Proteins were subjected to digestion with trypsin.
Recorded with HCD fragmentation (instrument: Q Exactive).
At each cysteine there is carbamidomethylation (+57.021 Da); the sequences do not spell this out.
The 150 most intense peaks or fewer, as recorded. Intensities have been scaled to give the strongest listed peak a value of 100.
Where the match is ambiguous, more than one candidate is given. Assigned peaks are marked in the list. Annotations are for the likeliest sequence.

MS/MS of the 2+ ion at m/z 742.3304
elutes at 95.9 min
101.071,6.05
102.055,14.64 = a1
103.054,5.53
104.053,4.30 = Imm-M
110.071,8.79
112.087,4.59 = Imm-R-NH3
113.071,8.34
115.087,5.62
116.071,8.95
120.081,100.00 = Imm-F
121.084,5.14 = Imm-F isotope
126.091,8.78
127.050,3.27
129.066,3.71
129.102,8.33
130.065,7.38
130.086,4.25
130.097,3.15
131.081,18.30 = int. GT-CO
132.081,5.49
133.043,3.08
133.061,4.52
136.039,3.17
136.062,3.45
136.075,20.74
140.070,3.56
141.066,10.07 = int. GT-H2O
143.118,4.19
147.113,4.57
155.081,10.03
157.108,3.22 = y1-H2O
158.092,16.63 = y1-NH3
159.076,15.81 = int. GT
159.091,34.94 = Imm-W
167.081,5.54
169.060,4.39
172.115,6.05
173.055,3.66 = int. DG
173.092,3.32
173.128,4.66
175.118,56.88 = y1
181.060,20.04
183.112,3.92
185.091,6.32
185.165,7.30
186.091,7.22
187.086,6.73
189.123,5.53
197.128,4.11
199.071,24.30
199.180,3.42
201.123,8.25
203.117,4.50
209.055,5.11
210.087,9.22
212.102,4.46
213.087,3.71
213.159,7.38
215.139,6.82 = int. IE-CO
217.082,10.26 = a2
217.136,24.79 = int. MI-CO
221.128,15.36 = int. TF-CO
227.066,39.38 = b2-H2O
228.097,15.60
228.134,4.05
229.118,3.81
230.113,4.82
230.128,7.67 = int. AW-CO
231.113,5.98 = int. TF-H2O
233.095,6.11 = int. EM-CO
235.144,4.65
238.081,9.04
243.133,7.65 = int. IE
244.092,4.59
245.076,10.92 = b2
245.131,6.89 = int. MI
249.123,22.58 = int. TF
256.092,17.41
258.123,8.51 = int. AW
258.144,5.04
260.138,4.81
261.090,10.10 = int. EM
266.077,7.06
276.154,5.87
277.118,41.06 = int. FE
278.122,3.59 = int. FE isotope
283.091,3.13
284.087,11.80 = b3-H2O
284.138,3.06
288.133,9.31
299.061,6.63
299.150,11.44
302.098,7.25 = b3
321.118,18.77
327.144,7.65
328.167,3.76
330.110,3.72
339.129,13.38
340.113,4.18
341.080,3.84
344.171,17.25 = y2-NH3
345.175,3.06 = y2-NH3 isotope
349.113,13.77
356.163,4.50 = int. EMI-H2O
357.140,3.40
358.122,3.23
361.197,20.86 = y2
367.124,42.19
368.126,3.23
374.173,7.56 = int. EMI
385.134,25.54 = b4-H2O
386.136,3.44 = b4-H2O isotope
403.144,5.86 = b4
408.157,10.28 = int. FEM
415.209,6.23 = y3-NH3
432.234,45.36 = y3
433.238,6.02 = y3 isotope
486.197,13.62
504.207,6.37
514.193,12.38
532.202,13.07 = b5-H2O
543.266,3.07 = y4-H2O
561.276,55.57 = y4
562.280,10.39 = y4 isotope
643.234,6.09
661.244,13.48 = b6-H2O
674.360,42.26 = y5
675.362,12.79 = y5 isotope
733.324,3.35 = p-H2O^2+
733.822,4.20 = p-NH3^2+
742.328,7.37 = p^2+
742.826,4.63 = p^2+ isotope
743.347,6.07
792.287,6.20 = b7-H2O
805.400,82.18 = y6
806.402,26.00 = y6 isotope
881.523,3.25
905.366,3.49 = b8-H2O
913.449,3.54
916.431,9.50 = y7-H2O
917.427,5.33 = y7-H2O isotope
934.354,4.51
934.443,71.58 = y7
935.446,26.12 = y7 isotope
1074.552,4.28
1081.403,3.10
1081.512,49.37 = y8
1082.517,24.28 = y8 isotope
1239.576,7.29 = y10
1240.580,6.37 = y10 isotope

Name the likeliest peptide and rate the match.
EDGTFEMIEAWR, 0.99

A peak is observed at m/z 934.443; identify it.
The peak at m/z 934.443 comes from y7, that is, the last 7 residues (EMIEAWR), charge 1+.